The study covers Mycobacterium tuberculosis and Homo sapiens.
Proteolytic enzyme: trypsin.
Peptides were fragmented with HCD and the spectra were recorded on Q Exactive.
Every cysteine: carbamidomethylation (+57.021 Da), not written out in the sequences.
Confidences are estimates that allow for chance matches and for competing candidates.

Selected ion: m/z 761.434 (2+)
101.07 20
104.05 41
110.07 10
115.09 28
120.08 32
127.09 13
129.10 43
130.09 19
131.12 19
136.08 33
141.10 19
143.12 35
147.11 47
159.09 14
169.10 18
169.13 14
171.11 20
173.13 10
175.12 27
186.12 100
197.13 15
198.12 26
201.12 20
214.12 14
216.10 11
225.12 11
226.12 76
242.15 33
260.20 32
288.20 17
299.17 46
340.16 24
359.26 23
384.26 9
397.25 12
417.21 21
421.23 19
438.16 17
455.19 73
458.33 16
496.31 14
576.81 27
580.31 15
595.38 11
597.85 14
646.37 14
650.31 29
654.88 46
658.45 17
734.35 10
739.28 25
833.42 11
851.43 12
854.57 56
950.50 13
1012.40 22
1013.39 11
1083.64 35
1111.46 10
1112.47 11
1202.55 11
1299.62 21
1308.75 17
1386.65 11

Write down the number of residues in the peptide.
14 residues.

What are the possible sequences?
NVPQNDPVTVVVLK (near certain, 99%)

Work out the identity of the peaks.
101.07: Imm-Q
129.10: y1-H2O
130.09: y1-NH3
147.11: y1
186.12: a2
214.12: b2
260.20: y2
340.16: int(PQN)
359.26: y3
397.25: int(PVTV)
455.19: int(PQND)
458.33: y4
496.31: int(PVTVV)
595.38: int(PVTVVV)
646.37: y12-NH3²⁺
654.88: y12²⁺
658.45: y6
854.57: y8
1083.64: y10
1308.75: y12

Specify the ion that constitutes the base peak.
m/z 186.12: a2, the first 2 residues (NV), charge 1+, minus CO.

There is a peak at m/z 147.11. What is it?
Assignment for m/z 147.11: y1, i.e. the last residue (K), charge 1+.

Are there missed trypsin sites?
The peptide contains none.

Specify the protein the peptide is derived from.
Myeloid cell nuclear differentiation antigen (MNDA, P41218, Homo sapiens), residues 205 to 218.